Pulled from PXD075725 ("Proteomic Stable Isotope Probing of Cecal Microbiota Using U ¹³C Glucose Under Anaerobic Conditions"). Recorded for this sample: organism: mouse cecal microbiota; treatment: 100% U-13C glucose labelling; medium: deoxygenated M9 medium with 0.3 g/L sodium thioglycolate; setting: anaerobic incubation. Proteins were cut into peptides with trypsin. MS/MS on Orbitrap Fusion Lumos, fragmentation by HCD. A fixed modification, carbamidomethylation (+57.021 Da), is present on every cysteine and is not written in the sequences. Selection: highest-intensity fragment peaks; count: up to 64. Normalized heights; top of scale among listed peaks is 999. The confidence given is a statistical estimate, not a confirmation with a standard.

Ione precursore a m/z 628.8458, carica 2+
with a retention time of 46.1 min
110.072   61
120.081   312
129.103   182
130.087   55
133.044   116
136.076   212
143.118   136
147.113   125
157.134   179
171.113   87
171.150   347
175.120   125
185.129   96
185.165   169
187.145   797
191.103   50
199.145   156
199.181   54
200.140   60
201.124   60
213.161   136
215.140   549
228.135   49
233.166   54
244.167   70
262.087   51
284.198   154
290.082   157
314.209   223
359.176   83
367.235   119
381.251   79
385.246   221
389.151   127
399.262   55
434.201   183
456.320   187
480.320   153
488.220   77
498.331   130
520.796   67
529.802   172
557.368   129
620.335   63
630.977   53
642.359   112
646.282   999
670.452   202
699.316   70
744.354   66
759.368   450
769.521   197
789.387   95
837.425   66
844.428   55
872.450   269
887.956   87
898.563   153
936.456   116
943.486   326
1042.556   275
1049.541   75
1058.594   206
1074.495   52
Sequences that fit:
1. TIVALLPDSGDR: 0.99
Mods: none
Molecular formula: C54H93N15O19
Calculated mass: 1255.6772 Da
Precursor mass error: -0.1 ppm
Measured neutral mass: 1255.677 Da
Annotation: y1 at 175.120 | y4 at 434.201 | y6 at 646.282 | y7 at 759.368 | y8 at 872.450 | y9 at 943.486 | y10 at 1042.556 | b2 at 215.140 | b3 at 314.209 | b4 at 385.246 | b5 at 498.331 | b4-18 at 367.235 | b5-18 at 480.320 | a2 at 187.145 | precursor-17^2 at 620.335 | int(VA-28) at 143.118 | int(AL-28) at 157.134 | int(VA) at 171.113 | int(AL) at 185.129 | int(IV-28) at 185.165 | int(IV) at 213.161 | int(IVA) at 284.198
Likely also present: VVCEVLTPLVK (2+), giving y1 at 147.113 | b2 at 199.145 | b3 at 359.176 | y4 at 456.320 | b4 at 488.220 | y5 at 557.368 | y6 at 670.452 | y7 at 769.521 | y8 at 898.563 | y9 at 1058.594